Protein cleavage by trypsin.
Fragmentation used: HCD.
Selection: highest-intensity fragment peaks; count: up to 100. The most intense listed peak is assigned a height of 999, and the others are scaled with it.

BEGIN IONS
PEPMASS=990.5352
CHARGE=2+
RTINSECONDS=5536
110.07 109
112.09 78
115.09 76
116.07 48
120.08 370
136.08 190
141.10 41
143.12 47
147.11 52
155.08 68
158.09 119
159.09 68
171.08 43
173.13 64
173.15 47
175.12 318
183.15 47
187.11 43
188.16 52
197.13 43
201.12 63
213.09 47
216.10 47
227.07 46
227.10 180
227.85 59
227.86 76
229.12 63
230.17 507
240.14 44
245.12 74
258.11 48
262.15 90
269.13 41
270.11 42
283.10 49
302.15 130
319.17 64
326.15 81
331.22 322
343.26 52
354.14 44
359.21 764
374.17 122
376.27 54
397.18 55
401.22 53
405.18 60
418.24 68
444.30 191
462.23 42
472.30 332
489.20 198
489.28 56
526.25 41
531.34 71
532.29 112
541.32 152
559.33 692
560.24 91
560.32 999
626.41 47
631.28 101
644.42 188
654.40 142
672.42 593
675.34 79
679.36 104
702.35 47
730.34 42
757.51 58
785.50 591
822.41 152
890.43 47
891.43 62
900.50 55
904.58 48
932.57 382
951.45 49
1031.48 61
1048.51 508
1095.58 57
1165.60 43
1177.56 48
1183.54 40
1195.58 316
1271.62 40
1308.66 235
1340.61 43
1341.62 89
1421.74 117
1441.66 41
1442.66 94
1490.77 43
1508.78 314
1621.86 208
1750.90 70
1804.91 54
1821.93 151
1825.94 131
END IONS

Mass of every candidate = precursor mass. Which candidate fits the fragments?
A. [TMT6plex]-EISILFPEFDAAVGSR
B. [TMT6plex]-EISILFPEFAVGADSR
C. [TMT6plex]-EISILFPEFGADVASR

[TMT6plex]-EISILFPEFDAAVGSR, listed as A. Per candidate, the matched b and y ions number 21 for A, 17 for B and 17 for C.

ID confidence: 0.99
Fragment ions: 112.09 [Imm-R-NH3], 120.08 [Imm-F], 158.09 [y1-NH3], 173.13 [IS-CO internal], 175.12 [y1], 201.12 [IS internal], 227.10 [PE internal], 230.17 [tag ion], 245.12 [y2-NH3], 258.11 [DAA internal], 262.15 [y2], 302.15 [y3-NH3], 319.17 [y3], 331.22 [a1], 359.21 [b1], 374.17 [FPE internal], 401.22 [y4-NH3], 405.18 [FDAA internal], 418.24 [y4], 444.30 [a2], 472.30 [b2], 489.20 [PEFD internal], 489.28 [y5], 531.34 [a3], 541.32 [b3-H2O], 559.33 [b3], 560.24 [PEFDA internal], 560.32 [y6], 631.28 [PEFDAA internal], 644.42 [a4], 654.40 [b4-H2O], 672.42 [b4], 675.34 [y7], 757.51 [a5], 785.50 [b5], 822.41 [y8], 904.58 [a6], 932.57 [b6], 951.45 [y9], 1031.48 [y10-NH3], 1048.51 [y10], 1177.56 [y11-H2O], 1195.58 [y11], 1308.66 [y12], 1421.74 [y13], 1490.77 [y14-H2O], 1508.78 [y14], 1621.86 [y15]